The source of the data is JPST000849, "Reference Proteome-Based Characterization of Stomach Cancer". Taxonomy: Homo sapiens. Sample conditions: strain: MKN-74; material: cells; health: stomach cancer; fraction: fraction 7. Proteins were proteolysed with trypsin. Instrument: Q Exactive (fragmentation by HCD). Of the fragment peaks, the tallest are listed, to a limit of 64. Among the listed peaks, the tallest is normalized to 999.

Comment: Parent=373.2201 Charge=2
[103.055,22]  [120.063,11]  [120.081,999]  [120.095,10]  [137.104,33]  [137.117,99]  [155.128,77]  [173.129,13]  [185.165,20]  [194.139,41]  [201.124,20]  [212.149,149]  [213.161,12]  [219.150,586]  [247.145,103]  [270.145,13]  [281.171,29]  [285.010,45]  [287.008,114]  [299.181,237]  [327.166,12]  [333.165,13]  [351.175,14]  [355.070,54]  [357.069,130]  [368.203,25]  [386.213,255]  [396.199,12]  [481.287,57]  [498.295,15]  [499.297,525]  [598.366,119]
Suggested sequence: FVLSSGK(+8), 0.99
Mods: a heavy SILAC label on K7 | Monoisotopic mass: 744.4261 Da | Taxon: Homo sapiens | Stretches of unproven order: none
Assignments: imm F (120.081); y1-18 (137.117); y1 (155.128); LS-28 internal (173.129); VL-28 internal (185.165); y2-18 (194.139); LS internal (201.124); y2 (212.149); VL internal (213.161); a2 (219.150); b2 (247.145); y3-18 (281.171); y3 (299.181); y4-18 (368.203); y4 (386.213); y5-18 (481.287); y5 (499.297); y6 (598.366)